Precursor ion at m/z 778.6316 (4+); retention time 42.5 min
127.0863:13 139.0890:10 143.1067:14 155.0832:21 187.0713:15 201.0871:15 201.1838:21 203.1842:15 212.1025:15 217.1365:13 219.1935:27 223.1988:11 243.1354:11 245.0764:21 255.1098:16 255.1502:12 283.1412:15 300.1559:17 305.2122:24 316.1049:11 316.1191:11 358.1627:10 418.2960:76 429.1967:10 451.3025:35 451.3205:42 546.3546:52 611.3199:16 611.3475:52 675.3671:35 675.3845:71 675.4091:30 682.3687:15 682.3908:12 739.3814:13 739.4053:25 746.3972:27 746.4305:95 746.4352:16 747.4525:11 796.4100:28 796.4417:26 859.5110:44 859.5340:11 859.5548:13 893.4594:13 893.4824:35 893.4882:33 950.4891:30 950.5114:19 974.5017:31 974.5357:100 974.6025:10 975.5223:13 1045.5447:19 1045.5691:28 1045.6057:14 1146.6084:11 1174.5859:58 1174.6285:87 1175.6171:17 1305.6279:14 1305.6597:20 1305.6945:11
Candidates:
1. [iTRAQ8plex]-LQEALDAEMLEDEAGGGGAGPGGAC[Carbamidomethyl]K[iTRAQ8plex] (0.99)
Chemical formula: C115[13C]14H211N35[15N]2O47S2
Monoisotopic mass: 3110.5110 Da
Precursor error: -4.4 ppm
Bonds covered: 16 of 25
Protein match: Uncharacterized protein (HNRNPUL2, A0ABI7YLJ9)
Location: 33-58
Protein's organism: Felis catus
Residues the ladder does not order: L10-A19
Assigned peaks: 127.0863 (internal-GP-CO), 155.0832 (internal-GP), 187.0713 (internal-DA), 201.0871 (internal-EA), 212.1025 (internal-GPG), 243.1354 (internal-LE), 245.0764 (internal-ED), 283.1412 (internal-GAGP), 300.1559 (internal-ALD), 305.2122 (tag ion), 358.1627 (internal-LED), 418.2960 (b(1)), 429.1967 (internal-EALD), 451.3205 (y(1)), 546.3546 (b(2)), 611.3475 (y(2)), 675.4091 (b(3)), 682.3908 (y(3)), 739.4053 (y(4)), 746.4352 (b(4)), 796.4417 (y(5)), 859.5110 (b(5)), 893.4824 (y(6)), 950.5114 (y(7)), 974.5357 (b(6)), 1045.5691 (b(7)), 1174.6285 (b(8)), 1305.6597 (b(9))

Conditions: organism=Felis catus. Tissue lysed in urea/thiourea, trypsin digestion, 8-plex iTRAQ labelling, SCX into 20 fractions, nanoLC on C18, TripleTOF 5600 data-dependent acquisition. Sample conditions: time: 7 days post-infection. The protease here was trypsin. Recorded on TripleTOF 5600.